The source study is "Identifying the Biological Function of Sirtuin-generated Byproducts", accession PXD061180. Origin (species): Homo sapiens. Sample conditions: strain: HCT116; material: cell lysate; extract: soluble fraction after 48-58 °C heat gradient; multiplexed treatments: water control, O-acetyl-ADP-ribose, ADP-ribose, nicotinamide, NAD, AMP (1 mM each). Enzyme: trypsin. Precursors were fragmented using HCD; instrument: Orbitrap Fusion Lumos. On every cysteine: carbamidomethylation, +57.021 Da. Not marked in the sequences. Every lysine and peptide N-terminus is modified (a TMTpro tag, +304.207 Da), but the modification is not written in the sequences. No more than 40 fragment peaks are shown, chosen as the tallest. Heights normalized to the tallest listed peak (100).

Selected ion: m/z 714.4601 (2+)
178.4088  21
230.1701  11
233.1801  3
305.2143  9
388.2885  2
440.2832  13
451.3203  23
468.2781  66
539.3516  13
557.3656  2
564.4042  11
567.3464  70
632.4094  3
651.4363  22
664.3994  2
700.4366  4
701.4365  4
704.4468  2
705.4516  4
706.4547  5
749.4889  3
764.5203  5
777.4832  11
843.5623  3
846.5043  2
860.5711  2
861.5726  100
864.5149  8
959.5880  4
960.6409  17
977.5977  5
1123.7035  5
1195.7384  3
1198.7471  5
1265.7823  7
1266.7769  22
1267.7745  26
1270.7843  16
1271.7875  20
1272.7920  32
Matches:
* M(ox)VLLSLK: firm
Modified residues: oxidation on M1 | Formula: C53[13C]14H120N10[15N]4O16S | Calculated mass: 1426.9079 Da | Mass error: -1.5 ppm | Backbone bonds with an ion: 4 of 6 | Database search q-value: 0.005 | From protein: Protein FAM135B (FAM135B, Q49AJ0) | Protein positions: 628-634 | Organism: Homo sapiens | Measured neutral mass: 1426.906 Da | Order taken from the database: M1-L3
Fragment annotation:
305.2143 tag ion
451.3203 y1+
564.4042 y2+
651.4363 y3+
664.3994 b3+
705.4516 parent-H2O++
749.4889 a4+
764.5203 y4+
777.4832 b4+
846.5043 b5-H2O+
860.5711 y5-NH3+
864.5149 b5+
959.5880 b6-H2O+
977.5977 b6+